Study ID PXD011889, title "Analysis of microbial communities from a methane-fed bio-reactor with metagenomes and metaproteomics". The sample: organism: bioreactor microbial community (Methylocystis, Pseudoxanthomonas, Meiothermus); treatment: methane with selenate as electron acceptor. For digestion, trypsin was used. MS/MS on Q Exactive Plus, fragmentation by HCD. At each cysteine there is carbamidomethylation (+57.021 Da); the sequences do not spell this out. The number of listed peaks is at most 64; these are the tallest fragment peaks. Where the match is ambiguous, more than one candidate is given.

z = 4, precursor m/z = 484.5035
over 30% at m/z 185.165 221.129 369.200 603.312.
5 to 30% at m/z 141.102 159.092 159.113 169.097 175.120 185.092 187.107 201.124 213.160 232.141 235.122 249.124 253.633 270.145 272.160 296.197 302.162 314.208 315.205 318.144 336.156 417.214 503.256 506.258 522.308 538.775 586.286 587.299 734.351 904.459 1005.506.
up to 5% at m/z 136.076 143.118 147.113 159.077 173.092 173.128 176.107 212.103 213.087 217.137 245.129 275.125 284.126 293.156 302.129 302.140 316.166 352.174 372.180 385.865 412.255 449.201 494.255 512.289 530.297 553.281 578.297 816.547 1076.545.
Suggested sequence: IVTFSVDPATGLMPHHGR
Certainty: 99%
Modifications: none | Precursor error: +0.8 ppm | Order taken from the database: I1-V2, F4-D7, G11-L12
Marked peaks: y1 = 175.120, y2 = 232.141, y3 = 369.200, y4 = 506.258, y4^2+ = 253.633, y5 = 603.312, y5^2+ = 302.162, y6 = 734.351, y8 = 904.459, y9 = 1005.506, y9^2+ = 503.256, y10 = 1076.545, y10^2+ = 538.775, y11^2+ = 587.299, b2 = 213.160, b3 = 314.208, y3-NH3 = 352.174, y5-NH3 = 586.286, y9-H2O^2+ = 494.255, y11-H2O^2+ = 578.297, b3-H2O = 296.197, b5-H2O = 530.297, a2 = 185.165, internal PA-CO = 141.102, internal TG = 159.077, internal SV-CO = 159.113, internal PA = 169.097, internal AT = 173.092, internal VT-CO = 173.128, internal DP-CO = 185.092, internal SV = 187.107, internal VT = 201.124, internal DP = 213.087, internal TF-CO = 221.129, internal PH = 235.122, internal TF = 249.124, internal PAT = 270.145, internal TGL = 272.160, internal HH = 275.125, internal DPA = 284.126, internal TFS-H2O = 318.144, internal TFS = 336.156, internal PHH = 372.180, internal FSVD = 449.201